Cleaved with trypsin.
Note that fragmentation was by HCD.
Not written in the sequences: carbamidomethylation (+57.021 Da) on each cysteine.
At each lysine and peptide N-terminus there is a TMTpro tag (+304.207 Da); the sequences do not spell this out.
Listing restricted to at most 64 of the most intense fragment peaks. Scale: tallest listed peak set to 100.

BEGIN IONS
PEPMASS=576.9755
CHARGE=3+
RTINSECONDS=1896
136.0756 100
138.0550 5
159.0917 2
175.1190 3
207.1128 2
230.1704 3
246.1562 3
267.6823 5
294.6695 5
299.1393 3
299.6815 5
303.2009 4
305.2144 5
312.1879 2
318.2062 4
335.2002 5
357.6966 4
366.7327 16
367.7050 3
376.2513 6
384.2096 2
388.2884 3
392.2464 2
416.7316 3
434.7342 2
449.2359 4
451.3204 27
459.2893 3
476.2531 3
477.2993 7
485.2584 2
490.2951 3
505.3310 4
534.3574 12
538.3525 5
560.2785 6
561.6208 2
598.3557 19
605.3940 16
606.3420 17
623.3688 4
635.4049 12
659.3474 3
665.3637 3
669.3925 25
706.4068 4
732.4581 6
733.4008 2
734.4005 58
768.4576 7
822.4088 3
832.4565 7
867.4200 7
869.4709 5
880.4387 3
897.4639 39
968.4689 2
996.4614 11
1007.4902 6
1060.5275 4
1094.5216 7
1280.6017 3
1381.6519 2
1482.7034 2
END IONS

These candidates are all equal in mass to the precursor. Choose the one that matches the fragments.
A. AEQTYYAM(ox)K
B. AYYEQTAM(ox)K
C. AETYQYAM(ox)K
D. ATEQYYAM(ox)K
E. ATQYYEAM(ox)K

The answer is D, ATEQYYAM(ox)K. Looking at matched b and y ions, we get 11 for A, 7 for B, 11 for C, 13 for D and 8 for E.

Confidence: 0.99
Assignments: 136.0756 is immonium Y, 267.6823 is y2-CH4SO²⁺, 299.6815 is y2²⁺, 303.2009 is y3-CH4SO²⁺, 305.2144 is cleaved tag, 335.2002 is y3²⁺, 376.2513 is b1, 416.7316 is y4²⁺, 451.3204 is y1, 459.2893 is b2-H2O, 477.2993 is b2, 534.3574 is y2-CH4SO, 598.3557 is y2, 605.3940 is y3-CH4SO, 606.3420 is b3, 669.3925 is y3, 706.4068 is a4, 734.4005 is b4, 768.4576 is y4-CH4SO, 832.4565 is y4, 869.4709 is a5, 880.4387 is b5-NH3, 897.4639 is b5, 1060.5275 is b6